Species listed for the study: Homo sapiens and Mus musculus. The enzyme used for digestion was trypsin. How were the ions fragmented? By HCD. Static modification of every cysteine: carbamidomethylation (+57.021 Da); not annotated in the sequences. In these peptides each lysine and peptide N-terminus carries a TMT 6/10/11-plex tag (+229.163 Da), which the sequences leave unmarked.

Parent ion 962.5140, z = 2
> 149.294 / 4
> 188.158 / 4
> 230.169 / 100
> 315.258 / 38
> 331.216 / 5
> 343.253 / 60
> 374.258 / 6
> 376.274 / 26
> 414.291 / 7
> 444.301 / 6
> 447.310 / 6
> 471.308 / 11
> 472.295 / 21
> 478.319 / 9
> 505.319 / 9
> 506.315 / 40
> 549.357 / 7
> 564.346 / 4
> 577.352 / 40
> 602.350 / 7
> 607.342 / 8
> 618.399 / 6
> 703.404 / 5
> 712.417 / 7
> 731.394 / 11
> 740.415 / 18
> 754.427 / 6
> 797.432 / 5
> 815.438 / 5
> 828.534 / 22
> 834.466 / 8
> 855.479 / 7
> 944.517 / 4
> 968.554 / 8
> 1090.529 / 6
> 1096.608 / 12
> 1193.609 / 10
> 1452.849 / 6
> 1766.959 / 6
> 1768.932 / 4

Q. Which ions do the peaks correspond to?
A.
376.27 y1 +K
447.31 y2 +A
607.34 y3 +C
834.47 y5 +NL
1193.61 y8 +PFD
343.25 b1 +I
414.29 b2 +A
471.31 b3 +G
602.35 b4 +M
731.39 b5 +E
1090.53 b8 +PFD
703.40 y4-NH3
315.26 a1
230.17 intact tag

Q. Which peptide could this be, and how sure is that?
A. IAGMEPFDNLCAK
Posterior probability: 0.90

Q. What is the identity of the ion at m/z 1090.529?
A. m/z 1090.529 is assigned as b8, that is, the first 8 residues (IAGMEPFD), charge 1+.

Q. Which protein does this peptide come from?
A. Chloride channel CLIC-like protein 1 (Clcc1, Q99LI2, Mus musculus), residues 244 to 256.

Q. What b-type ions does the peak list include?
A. b1, b2, b3, b4, b5 and b8.

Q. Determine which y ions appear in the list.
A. y1, y2, y3, y5 and y8.